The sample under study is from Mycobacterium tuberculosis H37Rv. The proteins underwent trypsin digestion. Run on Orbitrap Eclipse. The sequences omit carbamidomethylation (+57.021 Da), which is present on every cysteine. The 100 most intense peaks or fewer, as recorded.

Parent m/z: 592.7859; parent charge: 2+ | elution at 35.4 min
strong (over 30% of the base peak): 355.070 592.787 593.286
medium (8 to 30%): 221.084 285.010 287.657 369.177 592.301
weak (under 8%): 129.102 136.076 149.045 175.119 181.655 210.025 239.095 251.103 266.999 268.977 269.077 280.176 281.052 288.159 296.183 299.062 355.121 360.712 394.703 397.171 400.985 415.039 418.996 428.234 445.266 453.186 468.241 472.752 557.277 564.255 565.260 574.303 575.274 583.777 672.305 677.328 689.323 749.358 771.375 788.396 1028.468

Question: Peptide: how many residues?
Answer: The peptide has 11 residues.

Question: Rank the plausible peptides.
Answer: [-17.0265]-QEGVVDEGGRR
Probability correct: 0.99

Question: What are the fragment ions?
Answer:
- 175.12: y(1)
- 445.27: y(4)
- 574.30: y(5)
- 287.66: y(5) 2+
- 689.32: y(6)
- 788.40: y(7)
- 394.70: y(7) 2+
- 472.75: y(9) 2+
- 397.17: b(4)
- 428.23: y(4)-NH3
- 557.28: y(5)-NH3
- 672.31: y(6)-NH3
- 771.38: y(7)-NH3
- 369.18: a(4)
- 583.78: precursor-H2O 2+
- 592.79: precursor 2+
- 288.16: y(5) 2+ iso1
- 593.29: precursor 2+ iso1